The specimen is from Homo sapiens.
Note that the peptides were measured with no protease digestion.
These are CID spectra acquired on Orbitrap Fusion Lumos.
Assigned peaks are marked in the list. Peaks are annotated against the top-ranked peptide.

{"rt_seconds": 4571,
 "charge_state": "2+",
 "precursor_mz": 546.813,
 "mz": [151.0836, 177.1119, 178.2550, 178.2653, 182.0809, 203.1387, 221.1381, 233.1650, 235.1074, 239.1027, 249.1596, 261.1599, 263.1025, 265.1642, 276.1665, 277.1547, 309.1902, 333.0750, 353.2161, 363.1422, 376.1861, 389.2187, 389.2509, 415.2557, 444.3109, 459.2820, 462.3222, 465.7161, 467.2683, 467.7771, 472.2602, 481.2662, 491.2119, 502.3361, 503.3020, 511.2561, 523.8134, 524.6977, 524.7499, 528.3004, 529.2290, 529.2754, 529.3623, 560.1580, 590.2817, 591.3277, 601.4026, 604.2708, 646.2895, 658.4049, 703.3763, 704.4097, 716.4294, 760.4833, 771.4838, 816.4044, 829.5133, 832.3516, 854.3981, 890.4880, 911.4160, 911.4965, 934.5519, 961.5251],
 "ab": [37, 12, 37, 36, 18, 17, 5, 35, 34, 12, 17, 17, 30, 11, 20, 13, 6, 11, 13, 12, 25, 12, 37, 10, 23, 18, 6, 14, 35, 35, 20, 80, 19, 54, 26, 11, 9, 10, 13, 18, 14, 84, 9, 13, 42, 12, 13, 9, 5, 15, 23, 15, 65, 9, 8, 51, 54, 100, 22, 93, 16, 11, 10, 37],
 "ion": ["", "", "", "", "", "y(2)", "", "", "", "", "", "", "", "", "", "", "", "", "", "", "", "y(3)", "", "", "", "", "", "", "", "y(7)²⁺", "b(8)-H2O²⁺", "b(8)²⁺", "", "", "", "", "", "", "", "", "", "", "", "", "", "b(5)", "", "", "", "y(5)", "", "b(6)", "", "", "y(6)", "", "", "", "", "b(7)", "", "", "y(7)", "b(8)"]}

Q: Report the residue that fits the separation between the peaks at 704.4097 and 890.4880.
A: They sit 186.0783 apart, and that matches tryptophan (W) (residue mass 186.0793).

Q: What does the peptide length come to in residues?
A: Length: 9 residues.

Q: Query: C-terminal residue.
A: Leucine or isoleucine, L/I.

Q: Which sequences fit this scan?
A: ASYLRLWAL 99%